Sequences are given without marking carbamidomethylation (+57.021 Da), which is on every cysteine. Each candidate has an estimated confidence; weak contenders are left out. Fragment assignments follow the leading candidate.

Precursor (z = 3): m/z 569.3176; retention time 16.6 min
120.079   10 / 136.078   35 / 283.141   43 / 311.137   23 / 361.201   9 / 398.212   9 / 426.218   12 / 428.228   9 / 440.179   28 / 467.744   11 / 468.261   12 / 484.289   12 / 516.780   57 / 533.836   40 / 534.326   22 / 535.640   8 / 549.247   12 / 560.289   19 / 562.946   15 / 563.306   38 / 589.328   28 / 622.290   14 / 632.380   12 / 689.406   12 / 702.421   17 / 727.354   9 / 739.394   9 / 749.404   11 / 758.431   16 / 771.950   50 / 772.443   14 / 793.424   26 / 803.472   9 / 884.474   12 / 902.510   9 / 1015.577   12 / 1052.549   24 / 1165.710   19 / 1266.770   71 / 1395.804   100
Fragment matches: 1395.804 [y13] | 1266.770 [y12] | 771.950 [y14²⁺] | 283.141 [a2] | 533.836 [y10²⁺] | 563.306 [precursor-H2O³⁺] | 136.078 [imm. Y] | 440.179 [b3] | 311.137 [b2] | 1165.710 [y11] | 622.290 [b5-H2O] | 484.289 [y9²⁺] | 689.406 [y13-H2O²⁺] | 120.079 [imm. F] | 398.212 [internal-SRPG]
Proposed sequence: YFETVVSRPGLGKPR
Probability: 90%
Theoretical neutral mass: 1704.9311 Da; Error: -0.1 ppm; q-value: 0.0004; Residues whose order the peaks leave open: S7-R15

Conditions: Enzyme: trypsin. The experiment used TripleTOF 5600 as its mass spectrometer.